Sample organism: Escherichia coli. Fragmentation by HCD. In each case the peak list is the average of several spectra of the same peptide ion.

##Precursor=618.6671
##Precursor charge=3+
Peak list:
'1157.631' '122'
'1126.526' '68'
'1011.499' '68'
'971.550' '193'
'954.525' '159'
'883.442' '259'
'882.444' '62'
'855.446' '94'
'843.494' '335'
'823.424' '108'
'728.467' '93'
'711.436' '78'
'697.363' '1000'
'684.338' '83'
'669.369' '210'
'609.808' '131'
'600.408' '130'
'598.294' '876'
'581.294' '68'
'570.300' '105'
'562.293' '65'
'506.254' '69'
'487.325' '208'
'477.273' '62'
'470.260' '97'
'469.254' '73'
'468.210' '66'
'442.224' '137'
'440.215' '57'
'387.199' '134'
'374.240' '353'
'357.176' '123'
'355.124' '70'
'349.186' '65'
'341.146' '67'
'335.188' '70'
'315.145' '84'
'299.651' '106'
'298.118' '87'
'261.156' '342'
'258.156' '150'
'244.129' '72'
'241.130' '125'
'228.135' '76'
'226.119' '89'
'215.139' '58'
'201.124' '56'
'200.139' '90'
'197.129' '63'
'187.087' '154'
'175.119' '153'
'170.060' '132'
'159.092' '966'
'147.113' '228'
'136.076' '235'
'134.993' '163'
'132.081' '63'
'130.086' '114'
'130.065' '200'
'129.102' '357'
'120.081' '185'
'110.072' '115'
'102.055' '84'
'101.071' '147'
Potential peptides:
1. TRPNEVWQDQLILNK: 0.99
Molecular formula: C82H132N24O25
Theoretical neutral mass: 1852.9795 Da
Matched intensity: 76%
Backbone bonds with an ion: 12 of 14
Order not shown by the fragments: T1-R2, P3-N4
Peak identities:
- y1 +K, 147.11
- y2 +N, 261.16
- y3 +L, 374.24
- y4 +I, 487.33
- y5 +L, 600.41
- y6 +Q, 728.47
- y7 +D, 843.49
- y8 +Q, 971.55
- y9 +W, 1157.63
- b2 +TR, 258.16
- b4 +PN, 469.25
- b5 +E, 598.29
- b5^2, 299.65
- b6 +V, 697.36
- b6^2, 349.19
- b7 +W, 883.44
- b7^2, 442.22
- b8 +Q, 1011.50
- b8^2, 506.25
- b9 +D, 1126.53
- b11^2 +QL, 684.34
- y1-18, 129.10
- y1-17, 130.09
- y2-17, 244.13
- y6-17, 711.44
- y8-17, 954.53
- y8-18^2, 477.27
- b2-17, 241.13
- a5, 570.30
- a6, 669.37
- a7, 855.45
- int(LN-28), 200.14
- int(LN), 228.14
- int(WQ), 315.15
- int(PNE), 341.15
- int(DQL), 357.18
- int(PNEV), 440.22
- int(DQLI), 470.26
- imm Q, 101.07
- imm E, 102.06
- imm W, 159.09